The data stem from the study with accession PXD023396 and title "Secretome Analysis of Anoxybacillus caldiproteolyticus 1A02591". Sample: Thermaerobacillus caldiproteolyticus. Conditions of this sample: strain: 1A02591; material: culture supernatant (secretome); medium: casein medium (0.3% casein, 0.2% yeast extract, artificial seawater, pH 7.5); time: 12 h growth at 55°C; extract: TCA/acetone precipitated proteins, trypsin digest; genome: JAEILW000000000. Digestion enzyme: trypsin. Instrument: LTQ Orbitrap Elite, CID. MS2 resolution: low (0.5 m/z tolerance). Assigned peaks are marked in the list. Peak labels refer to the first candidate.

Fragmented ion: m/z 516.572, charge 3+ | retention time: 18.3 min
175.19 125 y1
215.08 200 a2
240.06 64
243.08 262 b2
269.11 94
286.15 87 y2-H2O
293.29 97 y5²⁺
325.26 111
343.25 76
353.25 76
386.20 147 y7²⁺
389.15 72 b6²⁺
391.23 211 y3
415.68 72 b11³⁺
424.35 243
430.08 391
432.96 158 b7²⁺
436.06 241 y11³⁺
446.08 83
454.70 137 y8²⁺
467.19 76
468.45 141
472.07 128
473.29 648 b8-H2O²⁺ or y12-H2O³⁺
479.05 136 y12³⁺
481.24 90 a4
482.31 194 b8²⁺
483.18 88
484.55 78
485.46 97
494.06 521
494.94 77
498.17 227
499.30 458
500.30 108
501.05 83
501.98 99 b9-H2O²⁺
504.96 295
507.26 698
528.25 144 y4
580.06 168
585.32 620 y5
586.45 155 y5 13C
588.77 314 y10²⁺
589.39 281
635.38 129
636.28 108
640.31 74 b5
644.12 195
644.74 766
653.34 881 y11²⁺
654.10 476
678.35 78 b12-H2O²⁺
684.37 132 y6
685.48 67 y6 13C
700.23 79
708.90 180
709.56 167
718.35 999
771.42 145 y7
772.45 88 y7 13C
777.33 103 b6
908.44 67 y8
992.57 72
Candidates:
1. IEEHMHSVGHSER (confidence 0.99)
PTMs: none
Calculated monoisotopic mass: 1546.6947 Da
Matched intensity: 43%
Backbone bonds with an ion: 11 of 12
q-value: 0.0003
Source protein: Valine--tRNA ligase (valS, A0A7V9Z428)
Location: 339-351
Protein's organism: Thermaerobacillus caldiproteolyticus
Neutral mass: 1546.694 Da
Stretches of unproven order: H4-M5